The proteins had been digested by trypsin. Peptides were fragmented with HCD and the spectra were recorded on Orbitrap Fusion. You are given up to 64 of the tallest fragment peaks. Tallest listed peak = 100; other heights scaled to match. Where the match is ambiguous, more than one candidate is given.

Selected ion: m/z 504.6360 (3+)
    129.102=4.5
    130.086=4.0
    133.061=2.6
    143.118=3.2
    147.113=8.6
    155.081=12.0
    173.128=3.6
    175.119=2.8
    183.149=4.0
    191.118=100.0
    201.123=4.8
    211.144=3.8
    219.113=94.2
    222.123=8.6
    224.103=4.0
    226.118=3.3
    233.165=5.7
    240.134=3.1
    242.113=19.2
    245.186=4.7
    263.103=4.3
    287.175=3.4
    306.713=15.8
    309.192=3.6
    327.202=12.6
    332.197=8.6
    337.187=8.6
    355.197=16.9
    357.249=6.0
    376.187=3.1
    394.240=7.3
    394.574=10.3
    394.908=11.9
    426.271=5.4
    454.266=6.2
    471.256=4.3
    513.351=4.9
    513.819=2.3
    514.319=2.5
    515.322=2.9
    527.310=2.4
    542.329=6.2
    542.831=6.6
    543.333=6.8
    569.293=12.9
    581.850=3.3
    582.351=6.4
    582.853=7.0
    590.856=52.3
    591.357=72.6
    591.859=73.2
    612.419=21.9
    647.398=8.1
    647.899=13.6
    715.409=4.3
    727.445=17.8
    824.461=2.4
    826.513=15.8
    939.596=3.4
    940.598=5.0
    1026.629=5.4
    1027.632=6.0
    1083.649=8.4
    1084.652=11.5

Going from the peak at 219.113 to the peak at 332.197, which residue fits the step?
With a residue mass of 113.084, leucine or isoleucine (L/I) matches the gap of 113.084.

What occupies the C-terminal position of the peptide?
That is lysine (K).

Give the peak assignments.
m/z 129.102: y1-H2O
m/z 130.086: y1-NH3
m/z 147.113: y1
m/z 155.081: int(PG)
m/z 173.128: int(SL-CO)
m/z 183.149: int(LP-CO)
m/z 191.118: a2
m/z 201.123: int(SL)
m/z 211.144: int(LP)
m/z 219.113: b2
m/z 224.103: int(PGS-H2O)
m/z 242.113: int(PGS)
m/z 306.713: y5++
m/z 332.197: b3
m/z 355.197: int(LPGS)
m/z 357.249: y3
m/z 394.240: y11+++
m/z 394.574: y11+++ 13C
m/z 394.908: y11+++ 13C2
m/z 454.266: int(PGSLV)
m/z 513.351: y4
m/z 513.819: y9++
m/z 514.319: y9++ 13C
m/z 542.329: y10++
m/z 542.831: y10++ 13C
m/z 543.333: y10++ 13C2
m/z 569.293: int(PGSLVD)
m/z 581.850: y11-H2O++
m/z 590.856: y11++
m/z 591.357: y11++ 13C
m/z 591.859: y11++ 13C2
m/z 612.419: y5
m/z 647.398: y12++
m/z 727.445: y6
m/z 826.513: y7
m/z 939.596: y8
m/z 1026.629: y9
m/z 1027.632: y9 13C
m/z 1083.649: y10

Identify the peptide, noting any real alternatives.
  AFLPGSLVDVRPIK (confidence 0.99)